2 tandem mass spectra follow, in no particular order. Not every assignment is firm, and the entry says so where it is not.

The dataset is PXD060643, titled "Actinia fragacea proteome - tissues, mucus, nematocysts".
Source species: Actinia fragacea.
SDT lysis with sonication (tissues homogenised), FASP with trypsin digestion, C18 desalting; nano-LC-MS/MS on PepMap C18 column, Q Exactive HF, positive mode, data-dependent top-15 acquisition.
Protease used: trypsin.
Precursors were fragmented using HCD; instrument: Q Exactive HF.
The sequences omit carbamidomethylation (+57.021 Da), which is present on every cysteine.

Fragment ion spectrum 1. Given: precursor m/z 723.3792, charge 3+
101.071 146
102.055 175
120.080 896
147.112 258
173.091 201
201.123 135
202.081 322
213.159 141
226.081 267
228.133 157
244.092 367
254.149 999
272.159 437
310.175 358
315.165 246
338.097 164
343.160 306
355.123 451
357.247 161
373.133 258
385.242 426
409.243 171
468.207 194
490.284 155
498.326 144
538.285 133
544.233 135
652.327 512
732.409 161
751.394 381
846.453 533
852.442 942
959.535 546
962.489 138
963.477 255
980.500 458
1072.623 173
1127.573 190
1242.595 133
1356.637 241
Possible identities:
1. TTVLLGNINDFQTVNEVYK (leaning, 75%)
2. anything else (doubtful, 25%)
Neutral mass: 2167.116 Da
Fragment annotation:
147.11,y1
310.18,y2
409.24,y3
538.29,y4
652.33,y5
751.39,y6
852.44,y7
980.50,y8
1127.57,y9
1242.60,y10
1356.64,y11
962.49,y8-H2O
963.48,y8-NH3
201.12,int TV
213.16,int VL
226.08,int NE-H2O
228.13,int NI
244.09,int NE
315.17,int TVN
343.16,int IND
101.07,imm Q
102.06,imm E
120.08,imm F

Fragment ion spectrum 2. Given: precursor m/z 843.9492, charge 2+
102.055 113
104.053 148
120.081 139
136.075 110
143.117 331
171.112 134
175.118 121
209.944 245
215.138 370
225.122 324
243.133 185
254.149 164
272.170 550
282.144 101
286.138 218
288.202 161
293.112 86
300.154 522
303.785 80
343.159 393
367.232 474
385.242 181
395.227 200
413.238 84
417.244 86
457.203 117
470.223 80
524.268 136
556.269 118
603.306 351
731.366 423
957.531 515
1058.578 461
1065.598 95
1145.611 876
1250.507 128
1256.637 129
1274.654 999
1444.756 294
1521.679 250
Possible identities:
1. ELGIESTIIQGEELR (leaning, 75%)
2. anything else (doubtful, 25%)
Neutral mass: 1685.884 Da
Fragment annotation:
175.12,y1
288.20,y2
417.24,y3
603.31,y5
731.37,y6
957.53,y8
1058.58,y9
1145.61,y10
1274.65,y11
1444.76,y13
243.13,b2
300.15,b3
413.24,b4
1256.64,y11-H2O
225.12,b2-H2O
282.14,b3-H2O
395.23,b4-H2O
524.27,b5-H2O
102.06,a1
215.14,a2
385.24,a4
143.12,int LG-CO
171.11,int LG